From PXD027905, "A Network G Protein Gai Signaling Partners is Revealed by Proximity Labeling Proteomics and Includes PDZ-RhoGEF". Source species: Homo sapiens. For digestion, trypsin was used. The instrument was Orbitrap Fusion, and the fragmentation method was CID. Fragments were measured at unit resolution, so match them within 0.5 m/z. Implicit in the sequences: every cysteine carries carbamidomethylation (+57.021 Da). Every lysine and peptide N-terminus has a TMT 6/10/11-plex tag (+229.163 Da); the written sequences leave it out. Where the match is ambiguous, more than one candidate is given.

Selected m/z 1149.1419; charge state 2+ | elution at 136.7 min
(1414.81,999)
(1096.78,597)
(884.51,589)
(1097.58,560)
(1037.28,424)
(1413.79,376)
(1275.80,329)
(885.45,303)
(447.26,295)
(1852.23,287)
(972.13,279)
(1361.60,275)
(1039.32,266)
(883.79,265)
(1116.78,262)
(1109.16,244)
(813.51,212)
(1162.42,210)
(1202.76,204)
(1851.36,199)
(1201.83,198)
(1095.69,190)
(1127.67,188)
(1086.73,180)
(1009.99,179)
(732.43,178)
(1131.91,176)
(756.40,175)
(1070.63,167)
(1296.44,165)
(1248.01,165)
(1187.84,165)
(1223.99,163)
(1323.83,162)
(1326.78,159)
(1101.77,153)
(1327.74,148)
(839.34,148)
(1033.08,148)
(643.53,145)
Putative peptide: VQAN[+0.9840]LGAPDINIEGLDAK
Est. probability: 0.80
Also possible: VQ[+0.9840]ANLGAPDINIEGLDAK (0.15)
The doubt is over which residue is modified.
Protein: Neuroblast differentiation-associated protein AHNAK (AHNAK, Q09666) | Residues: 5164-5181 | Protein's organism: Homo sapiens | Precursor neutral mass: 2296.269 Da
Fragment annotation for the first candidate: 447.26 (y2), 732.43 (y5), 1201.83 (y9), 1413.79 (y11), 643.53 (b4), 756.40 (b5), 813.51 (b6), 884.51 (b7), 1096.78 (b9), 1323.83 (b11), 1070.63 (y8-H2O), 885.45 (b7 M+1)